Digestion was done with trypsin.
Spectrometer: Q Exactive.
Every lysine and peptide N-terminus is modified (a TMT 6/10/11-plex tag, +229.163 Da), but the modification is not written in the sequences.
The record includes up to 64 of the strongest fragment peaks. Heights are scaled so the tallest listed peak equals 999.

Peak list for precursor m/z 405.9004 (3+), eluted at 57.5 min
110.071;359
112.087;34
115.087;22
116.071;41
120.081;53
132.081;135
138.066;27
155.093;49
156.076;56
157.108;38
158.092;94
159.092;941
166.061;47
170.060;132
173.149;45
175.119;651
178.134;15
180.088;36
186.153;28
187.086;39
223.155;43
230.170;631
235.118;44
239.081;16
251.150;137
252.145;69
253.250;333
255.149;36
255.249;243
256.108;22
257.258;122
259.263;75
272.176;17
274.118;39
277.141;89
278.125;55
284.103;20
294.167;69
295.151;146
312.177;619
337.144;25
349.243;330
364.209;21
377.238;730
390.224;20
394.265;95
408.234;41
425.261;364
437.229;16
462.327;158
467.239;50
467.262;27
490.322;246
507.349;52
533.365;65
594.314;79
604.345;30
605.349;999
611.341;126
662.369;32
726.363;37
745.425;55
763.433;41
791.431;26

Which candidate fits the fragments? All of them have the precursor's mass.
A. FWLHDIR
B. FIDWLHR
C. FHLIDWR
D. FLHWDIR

Final answer: B, FIDWLHR. A count of matched b and y ions gives 2 for A, 9 for B, 2 for C and 4 for D.

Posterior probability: 0.99
Explained peaks:
  605.35 b3+
  159.09 imm(W)
  377.24 b1+
  175.12 y1+
  230.17 intact tag
  312.18 y2+
  425.26 y3+
  110.07 imm(H)
  349.24 a1+
  490.32 b2+
  462.33 a2+
  295.15 y2-NH3+
  251.15 int. LH
  611.34 y4+
  158.09 y1-NH3+
  594.31 y4-NH3+
  294.17 y2-H2O+
  120.08 imm(F)
  223.16 int. LH-CO
  763.43 a4+
  408.23 y3-NH3+
  157.11 y1-H2O+
  726.36 y5+
  112.09 imm(R-NH3)
  791.43 b4+
  437.23 int. WLH